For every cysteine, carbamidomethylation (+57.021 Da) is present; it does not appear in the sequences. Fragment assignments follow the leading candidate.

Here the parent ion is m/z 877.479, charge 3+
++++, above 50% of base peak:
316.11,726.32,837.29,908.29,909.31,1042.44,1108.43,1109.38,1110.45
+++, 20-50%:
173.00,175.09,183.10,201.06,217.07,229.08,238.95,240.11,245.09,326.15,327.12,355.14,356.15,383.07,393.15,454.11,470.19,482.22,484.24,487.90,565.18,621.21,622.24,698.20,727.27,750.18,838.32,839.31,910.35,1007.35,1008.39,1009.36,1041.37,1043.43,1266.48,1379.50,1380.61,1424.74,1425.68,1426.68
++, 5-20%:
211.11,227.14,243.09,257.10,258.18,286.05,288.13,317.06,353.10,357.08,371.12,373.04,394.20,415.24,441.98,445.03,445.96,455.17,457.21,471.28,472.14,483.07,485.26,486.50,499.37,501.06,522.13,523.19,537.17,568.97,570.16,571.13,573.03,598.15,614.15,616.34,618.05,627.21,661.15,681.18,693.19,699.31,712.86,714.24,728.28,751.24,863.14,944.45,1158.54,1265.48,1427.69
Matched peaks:
- 175.09: y1
- 393.15: y3
- 522.13: y4
- 621.21: y5
- 750.18: y6
- 837.29: y7
- 908.29: y8
- 1007.35: y9
- 1108.43: y10
- 1379.50: y13
- 258.18: b2
- 371.12: b3
- 484.24: b4
- 627.21: b5
- 726.32: b6
- 1041.37: b9
- 353.10: b3-H2O
- 727.27: b6 isotope
- 1008.39: y9 isotope
- 1380.61: y13 isotope
Likeliest peptide: KEIIE[Methyl]VPFAPLDGVTVASEVEAFR
P(correct): 0.90
Next best: none
Molecular formula: C121H192N28O37
Calculated monoisotopic mass: 2629.4003 Da
Backbone bonds with an ion: 16 of 23
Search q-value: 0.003
From protein: Putative major head protein (ORF122, F1D1E5)
Order taken from the database: K1-E2, P7-A9, P10-L11, D12-V14, A22-F23

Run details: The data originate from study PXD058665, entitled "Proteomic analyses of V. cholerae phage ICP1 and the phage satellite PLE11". The study covers Vibrio cholerae O1 biovar El Tor str. N16961 and Vibrio phage ICP1_2006_E. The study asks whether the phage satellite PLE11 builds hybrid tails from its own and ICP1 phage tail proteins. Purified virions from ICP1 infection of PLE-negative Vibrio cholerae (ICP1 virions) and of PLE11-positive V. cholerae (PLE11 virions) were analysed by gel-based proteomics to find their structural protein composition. Enzyme used for proteolysis: trypsin. Spectra were recorded on Orbitrap Fusion Lumos using HCD fragmentation. Fragment tolerance: 0.5 m/z.